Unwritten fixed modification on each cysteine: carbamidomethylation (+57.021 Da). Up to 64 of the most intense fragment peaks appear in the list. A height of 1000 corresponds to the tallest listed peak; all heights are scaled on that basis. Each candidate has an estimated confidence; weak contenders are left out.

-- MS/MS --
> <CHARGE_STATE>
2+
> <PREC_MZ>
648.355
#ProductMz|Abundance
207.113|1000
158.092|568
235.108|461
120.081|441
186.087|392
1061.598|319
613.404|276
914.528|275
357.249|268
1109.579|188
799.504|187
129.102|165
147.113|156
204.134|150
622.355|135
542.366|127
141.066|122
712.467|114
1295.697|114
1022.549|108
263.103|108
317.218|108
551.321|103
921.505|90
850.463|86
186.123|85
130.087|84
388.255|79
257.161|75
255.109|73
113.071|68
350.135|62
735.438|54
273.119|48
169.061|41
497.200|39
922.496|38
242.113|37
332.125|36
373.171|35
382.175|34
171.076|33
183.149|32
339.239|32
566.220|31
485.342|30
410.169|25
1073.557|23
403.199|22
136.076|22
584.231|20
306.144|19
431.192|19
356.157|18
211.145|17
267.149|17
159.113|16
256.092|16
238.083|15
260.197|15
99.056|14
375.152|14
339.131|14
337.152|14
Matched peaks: imm. F 120.08, y(1)-H2O+ 129.10, y(1)-NH3+ 130.09, y(1)+ 147.11, PL-CO internal 183.15, GK internal 186.12, a(2)+ 207.11, PL internal 211.15, b(2)+ 235.11, AGK internal 257.16, y(2)+ 260.20, FD internal 263.10, FDS-H2O internal 332.13, y(3)-H2O+ 339.24, FDS internal 350.14, y(3)+ 357.25, DSVA internal 373.17, b(3)+ 382.18, FFD internal 410.17, y(4)+ 485.34, b(4)+ 497.20, y(5)+ 542.37, b(5)-H2O+ 566.22, b(5)+ 584.23, y(6)+ 613.40, y(7)+ 712.47, y(8)+ 799.50, y(9)+ 914.53, y(10)+ 1061.60, precursor+ 1295.70
Suggested sequence: SFFDSVAGKPLK 0.99
Molecular formula: C61H94N14O17 | Monoisotopic mass: 1294.6921 Da | Share of listed intensity explained: 63% | Backbone bonds with an ion: 10 of 11 | Taxon: Nitrososphaera viennensis | Precursor neutral mass: 1294.695 Da

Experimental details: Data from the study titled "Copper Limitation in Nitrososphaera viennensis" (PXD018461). This one is from Nitrososphaera viennensis EN76. Peptides were produced with trypsin as the protease. Data acquired on Q Exactive Plus. Charge deconvolution was applied to those fragments whose charge was readable.